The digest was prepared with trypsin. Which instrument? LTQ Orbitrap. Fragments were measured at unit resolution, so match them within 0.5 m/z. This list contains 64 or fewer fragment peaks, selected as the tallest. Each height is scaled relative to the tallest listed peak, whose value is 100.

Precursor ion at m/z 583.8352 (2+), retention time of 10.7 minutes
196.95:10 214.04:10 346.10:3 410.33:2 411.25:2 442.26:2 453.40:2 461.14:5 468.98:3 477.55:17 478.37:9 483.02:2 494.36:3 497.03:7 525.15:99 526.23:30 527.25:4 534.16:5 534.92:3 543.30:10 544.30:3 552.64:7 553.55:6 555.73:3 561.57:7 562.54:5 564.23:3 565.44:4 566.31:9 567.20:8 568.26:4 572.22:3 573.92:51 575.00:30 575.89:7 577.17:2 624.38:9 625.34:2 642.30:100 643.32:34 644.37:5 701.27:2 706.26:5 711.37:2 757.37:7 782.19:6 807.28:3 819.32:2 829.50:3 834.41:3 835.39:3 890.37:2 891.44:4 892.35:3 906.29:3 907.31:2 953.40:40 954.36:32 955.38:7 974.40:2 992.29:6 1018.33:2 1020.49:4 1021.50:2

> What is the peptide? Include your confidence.
GRPVDVPIGTR - 99%

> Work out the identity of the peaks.
543.30 = y5+; 642.30 = y6+; 757.37 = y7+; 953.40 = y9+; 477.55 = y9++; 214.04 = b2+; 410.33 = b4+; 525.15 = b5+; 834.41 = b8+; 891.44 = b9+; 196.95 = b2-NH3+; 974.40 = b10-H2O+; 624.38 = b6+ or y6-H2O+; 526.23 = b5+ M+1; 544.30 = y5+ M+1; 643.32 = y6+ M+1; 892.35 = b9+ M+1

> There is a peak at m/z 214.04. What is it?
The annotation at m/z 214.04 is b2+, which stands for the first 2 residues (GR), charge 1+.

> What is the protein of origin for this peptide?
Metal-pseudopaline receptor CntO (cntO, A0ABN9HYU9, Ralstonia pickettii), residues 263 to 273 (shared; other genes: 2).